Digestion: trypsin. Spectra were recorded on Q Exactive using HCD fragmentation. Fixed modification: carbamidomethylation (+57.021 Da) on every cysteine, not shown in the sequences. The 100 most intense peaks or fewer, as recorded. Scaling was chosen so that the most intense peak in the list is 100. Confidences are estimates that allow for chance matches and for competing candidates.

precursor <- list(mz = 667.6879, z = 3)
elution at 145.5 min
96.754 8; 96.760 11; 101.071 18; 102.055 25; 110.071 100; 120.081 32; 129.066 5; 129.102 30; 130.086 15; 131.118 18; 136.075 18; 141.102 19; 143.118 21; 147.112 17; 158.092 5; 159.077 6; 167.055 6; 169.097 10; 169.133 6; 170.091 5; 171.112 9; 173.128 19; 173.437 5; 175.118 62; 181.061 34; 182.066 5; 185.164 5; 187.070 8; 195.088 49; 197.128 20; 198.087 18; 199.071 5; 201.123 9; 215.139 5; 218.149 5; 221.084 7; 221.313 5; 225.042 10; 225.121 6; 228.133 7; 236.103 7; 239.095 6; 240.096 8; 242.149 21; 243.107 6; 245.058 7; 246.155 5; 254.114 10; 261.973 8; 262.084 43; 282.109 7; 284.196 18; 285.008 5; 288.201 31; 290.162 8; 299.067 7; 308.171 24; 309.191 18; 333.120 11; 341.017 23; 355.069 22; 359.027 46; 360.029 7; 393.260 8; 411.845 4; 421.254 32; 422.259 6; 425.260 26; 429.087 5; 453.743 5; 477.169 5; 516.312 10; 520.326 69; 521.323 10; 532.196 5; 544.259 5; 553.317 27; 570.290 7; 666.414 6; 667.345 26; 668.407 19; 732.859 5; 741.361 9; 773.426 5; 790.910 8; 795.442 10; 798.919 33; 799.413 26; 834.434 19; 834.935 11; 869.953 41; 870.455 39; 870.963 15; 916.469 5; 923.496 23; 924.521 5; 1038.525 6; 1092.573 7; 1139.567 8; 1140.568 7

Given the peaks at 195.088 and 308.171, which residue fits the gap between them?
The two peaks differ by 113.083; this matches leucine or isoleucine (L/I), residue mass 113.084.

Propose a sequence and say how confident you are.
1) HGLIVPSSATDQELQHIR [firm, 99%]

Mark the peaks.
imm. Q: 101.071
imm. E: 102.055
imm. H: 110.071
y1-17: 158.092
y1: 175.118
b2: 195.088
internal GLI: 284.196
y2: 288.201
b3-18: 290.162
b3: 308.171
b6(2+): 309.191
a4: 393.260
b4: 421.254
b4 13C: 422.259
y3: 425.260
y7-17(2+): 453.743
b5: 520.326
y4: 553.317
y9(2+): 570.290
y13-17(2+): 732.859
y13(2+): 741.361
b8-18: 773.426
y14(2+): 790.910
y6: 795.442
y7: 923.496
y8: 1038.525
y9: 1139.567
y9 13C: 1140.568

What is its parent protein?
Eukaryotic translation initiation factor 6 (EIF6, B3RIN6, Trichoplax adhaerens), residues 68 to 85.